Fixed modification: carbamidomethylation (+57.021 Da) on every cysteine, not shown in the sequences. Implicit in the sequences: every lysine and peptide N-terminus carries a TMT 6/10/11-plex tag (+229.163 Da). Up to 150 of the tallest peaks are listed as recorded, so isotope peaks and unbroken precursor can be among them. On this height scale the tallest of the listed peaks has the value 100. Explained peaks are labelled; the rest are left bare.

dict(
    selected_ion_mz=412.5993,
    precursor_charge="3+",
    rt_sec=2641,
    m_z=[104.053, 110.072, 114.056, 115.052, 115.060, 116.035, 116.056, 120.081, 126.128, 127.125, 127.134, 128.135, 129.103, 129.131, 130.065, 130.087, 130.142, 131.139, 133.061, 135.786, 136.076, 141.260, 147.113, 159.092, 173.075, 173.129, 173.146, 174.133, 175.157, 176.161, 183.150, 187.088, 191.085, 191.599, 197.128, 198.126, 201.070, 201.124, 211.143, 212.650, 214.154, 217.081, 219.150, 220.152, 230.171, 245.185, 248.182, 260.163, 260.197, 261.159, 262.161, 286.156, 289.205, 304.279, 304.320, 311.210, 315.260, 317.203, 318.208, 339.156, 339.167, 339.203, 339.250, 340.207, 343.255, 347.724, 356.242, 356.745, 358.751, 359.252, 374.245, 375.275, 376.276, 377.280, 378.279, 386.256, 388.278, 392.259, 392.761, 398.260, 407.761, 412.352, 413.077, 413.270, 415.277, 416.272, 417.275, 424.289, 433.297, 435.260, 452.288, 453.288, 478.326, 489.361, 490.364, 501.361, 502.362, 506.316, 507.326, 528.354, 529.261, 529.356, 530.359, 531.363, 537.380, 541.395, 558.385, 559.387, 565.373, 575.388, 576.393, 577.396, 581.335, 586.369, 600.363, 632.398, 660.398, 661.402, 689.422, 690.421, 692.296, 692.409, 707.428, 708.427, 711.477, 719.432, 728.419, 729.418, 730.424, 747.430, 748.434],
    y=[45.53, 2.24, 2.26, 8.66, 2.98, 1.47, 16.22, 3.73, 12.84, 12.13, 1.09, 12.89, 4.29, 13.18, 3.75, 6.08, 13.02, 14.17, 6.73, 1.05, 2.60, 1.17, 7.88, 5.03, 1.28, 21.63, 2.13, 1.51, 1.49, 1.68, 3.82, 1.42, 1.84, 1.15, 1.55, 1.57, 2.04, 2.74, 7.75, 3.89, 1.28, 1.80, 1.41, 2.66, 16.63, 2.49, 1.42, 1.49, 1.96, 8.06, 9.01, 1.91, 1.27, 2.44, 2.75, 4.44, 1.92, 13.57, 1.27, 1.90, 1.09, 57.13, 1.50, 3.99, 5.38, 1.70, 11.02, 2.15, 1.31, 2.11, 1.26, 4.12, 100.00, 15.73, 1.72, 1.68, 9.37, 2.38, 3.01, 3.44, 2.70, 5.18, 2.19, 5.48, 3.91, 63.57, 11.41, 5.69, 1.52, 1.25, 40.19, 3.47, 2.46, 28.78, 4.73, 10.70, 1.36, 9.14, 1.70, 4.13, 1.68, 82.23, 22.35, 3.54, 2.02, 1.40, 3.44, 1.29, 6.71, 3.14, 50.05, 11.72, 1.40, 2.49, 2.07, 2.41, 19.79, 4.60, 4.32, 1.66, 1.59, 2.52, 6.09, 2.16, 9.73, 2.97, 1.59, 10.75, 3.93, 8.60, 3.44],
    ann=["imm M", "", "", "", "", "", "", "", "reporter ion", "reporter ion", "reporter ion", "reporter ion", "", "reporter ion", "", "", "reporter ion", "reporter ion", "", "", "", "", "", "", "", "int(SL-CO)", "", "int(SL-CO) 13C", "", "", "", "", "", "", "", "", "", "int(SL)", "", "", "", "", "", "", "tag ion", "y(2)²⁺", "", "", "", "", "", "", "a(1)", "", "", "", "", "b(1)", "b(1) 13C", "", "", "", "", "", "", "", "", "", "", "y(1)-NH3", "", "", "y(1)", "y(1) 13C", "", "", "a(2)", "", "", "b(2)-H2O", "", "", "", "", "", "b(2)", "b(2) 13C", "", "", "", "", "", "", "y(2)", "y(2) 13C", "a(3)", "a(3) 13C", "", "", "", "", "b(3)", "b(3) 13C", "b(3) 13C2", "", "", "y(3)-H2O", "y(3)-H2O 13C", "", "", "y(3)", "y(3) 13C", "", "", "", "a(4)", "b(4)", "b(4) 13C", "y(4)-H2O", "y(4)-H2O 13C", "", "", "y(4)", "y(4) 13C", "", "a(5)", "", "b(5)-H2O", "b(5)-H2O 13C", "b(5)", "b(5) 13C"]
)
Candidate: SVLMSLK
Probability correct: 99%
PTMs: only the fixed ones
Formula: C50[13C]8H104N10[15N]2O14S
Share of listed intensity explained: 64%
Cleavages seen: 6 of 6
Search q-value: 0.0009

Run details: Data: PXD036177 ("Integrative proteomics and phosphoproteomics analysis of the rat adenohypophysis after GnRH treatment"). organism=Rattus norvegicus. Digestion was done with trypsin. For these measurements the instrument was Q Exactive HF and fragmentation was done by HCD.